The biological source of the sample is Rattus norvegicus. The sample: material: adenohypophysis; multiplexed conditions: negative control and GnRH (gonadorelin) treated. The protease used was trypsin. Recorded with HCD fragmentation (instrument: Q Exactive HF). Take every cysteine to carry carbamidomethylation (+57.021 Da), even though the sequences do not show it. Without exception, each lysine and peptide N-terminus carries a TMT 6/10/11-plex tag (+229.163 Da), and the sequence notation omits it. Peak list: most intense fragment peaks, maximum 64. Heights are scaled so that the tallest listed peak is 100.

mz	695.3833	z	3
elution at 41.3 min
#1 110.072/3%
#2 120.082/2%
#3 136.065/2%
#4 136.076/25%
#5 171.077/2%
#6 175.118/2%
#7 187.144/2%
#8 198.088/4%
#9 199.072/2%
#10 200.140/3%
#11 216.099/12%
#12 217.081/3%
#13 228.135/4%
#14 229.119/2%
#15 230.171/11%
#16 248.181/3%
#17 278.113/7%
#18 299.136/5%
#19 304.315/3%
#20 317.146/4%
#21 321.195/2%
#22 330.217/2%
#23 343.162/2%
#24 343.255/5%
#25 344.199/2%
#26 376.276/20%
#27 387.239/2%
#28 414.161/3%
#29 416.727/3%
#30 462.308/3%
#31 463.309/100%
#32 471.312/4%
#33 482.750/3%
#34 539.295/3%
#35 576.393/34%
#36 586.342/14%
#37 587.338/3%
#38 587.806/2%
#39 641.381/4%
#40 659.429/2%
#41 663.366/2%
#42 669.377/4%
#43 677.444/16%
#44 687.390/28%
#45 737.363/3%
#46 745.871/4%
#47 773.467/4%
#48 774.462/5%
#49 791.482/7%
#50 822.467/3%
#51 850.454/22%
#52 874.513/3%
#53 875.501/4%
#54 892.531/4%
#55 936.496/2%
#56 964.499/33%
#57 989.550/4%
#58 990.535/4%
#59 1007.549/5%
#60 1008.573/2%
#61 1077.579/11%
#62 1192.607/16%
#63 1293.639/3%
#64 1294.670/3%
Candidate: LQDTYNLDTNTISK
Certainty: 99%
PTMs: only the fixed ones
Molecular formula: C85[13C]8H152N20[15N]2O31
Calculated mass: 2083.1203 Da
Mass error: +3.7 ppm
Protein: Prolyl 4-hydroxylase subunit alpha-1 (P4ha1, P54001)
Protein's organism: Rattus norvegicus
Stretches of unproven order: none
Fragment ions: imm. Y 136.076; internal-TN-H2O 198.088; internal-DT-H2O 199.072; internal-NL-CO 200.140; internal-TN 216.099; internal-DT 217.081; internal-NL 228.135; internal-LD 229.119; whole tag 230.171; internal-YN 278.113; internal-TNT-H2O 299.136; internal-TNT 317.146; y4-H2O^2+ 330.217; internal-NLD 343.162; b1 343.255; y1 376.276; y5-H2O^2+ 387.239; y2 463.309; b2 471.312; y3 576.393; b3 586.342; y4-H2O 659.429; b4-H2O 669.377; y4 677.444; b4 687.390; y5-H2O 773.467; y5-NH3 774.462; y5 791.482; b5 850.454; y6-H2O 874.513; y6-NH3 875.501; y6 892.531; a6 936.496; b6 964.499; y7-H2O 989.550; y7-NH3 990.535; y7 1007.549; b7 1077.579; b8 1192.607